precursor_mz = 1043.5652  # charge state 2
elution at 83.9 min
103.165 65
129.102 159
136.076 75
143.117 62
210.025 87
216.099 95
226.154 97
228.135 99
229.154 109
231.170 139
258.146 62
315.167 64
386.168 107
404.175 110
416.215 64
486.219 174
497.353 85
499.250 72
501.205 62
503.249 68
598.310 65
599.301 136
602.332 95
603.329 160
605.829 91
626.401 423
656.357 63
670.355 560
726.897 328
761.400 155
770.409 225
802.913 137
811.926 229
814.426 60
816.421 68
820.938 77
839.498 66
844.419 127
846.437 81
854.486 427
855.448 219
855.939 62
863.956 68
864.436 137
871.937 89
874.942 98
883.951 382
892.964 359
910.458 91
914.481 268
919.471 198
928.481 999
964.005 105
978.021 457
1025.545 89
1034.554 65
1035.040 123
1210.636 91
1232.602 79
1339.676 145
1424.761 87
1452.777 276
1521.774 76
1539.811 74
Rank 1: RKVLEPMPSTAEISTSGAVL
Estimated probability: 0.99
Chemical formula: C90H156N24O30S | Calculated monoisotopic mass: 2085.1140 Da | Precursor mass error: +0.9 ppm | Explained intensity: 65% | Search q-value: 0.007 | Protein's organism: Homo sapiens
Annotation: 231.170 -> y2, 497.353 -> b4, 626.401 -> b5, 854.486 -> b7, 605.829 -> b11^2, 670.355 -> b12^2, 1452.777 -> b13, 726.897 -> b13^2, 1539.811 -> b14, 770.409 -> b14^2, 820.938 -> b15^2, 892.964 -> b17^2, 928.481 -> b18^2, 978.021 -> b19^2, 761.400 -> b14-18^2, 811.926 -> b15-18^2, 855.448 -> b16-18^2, 855.939 -> b16-17^2, 883.951 -> b17-18^2, 919.471 -> b18-18^2, 1034.554 -> p-18^2, 1035.040 -> p-17^2, 216.099 -> internal-SGA, 228.135 -> internal-GAV, 315.167 -> internal-SGAV, 486.219 -> internal-PSTAE, 599.301 -> internal-PSTAEI

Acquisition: The sample was prepared from Homo sapiens. Sample conditions: material: prefrontal cortex, sarkosyl-insoluble filament extract; clinical group: FTLD-TDP type C; extract: sarkosyl-insoluble, chymotrypsin digest; fraction: 4. Proteins were digested with chymotrypsin. The peptide ions were fragmented by HCD; the mass spectrometer was Q Exactive Plus.